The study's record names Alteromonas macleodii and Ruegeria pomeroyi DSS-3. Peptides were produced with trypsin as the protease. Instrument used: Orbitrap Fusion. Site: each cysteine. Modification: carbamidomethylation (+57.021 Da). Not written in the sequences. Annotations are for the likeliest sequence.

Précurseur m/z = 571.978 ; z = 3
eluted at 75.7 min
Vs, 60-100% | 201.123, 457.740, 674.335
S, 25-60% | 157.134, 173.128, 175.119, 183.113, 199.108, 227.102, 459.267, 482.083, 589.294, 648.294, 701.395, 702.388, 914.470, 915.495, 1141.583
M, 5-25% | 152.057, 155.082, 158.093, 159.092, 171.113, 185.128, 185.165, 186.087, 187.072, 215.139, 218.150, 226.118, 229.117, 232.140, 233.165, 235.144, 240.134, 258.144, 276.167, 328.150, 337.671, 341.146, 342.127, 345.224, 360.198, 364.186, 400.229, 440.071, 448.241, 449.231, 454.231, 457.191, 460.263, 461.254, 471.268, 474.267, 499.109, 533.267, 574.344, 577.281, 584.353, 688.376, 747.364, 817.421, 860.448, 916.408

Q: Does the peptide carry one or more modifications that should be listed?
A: Yes, list oxidation on M3.

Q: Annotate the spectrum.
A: 175.119 is y1 +R | 360.198 is y3 +NA | 459.267 is y4 +V | 701.395 is y6 +EL | 915.495 is y8 +DV | 1141.583 is y10 +PE | 185.128 is b2 +IA | 460.263 is b4 +M[Oxidation]K | 400.229 is b7²⁺ +LPE | 914.470 is b8 +D | 457.740 is b8²⁺ | 158.093 is y1-NH3 | 449.231 is b8-NH3²⁺ | 157.134 is a2 | 342.127 is internal PED

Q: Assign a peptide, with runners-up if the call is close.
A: IAM[Oxidation]KLPEDVELVNAR (confident, 99%)
Likely interfering peptide: TVYVNGEYLPETEAK, charge 3, m/z 571.62; its peaks: 201.123 is b2 | 218.150 is y2 | 364.186 is b3 | 448.241 is y4 | 577.281 is y5 | 674.335 is y6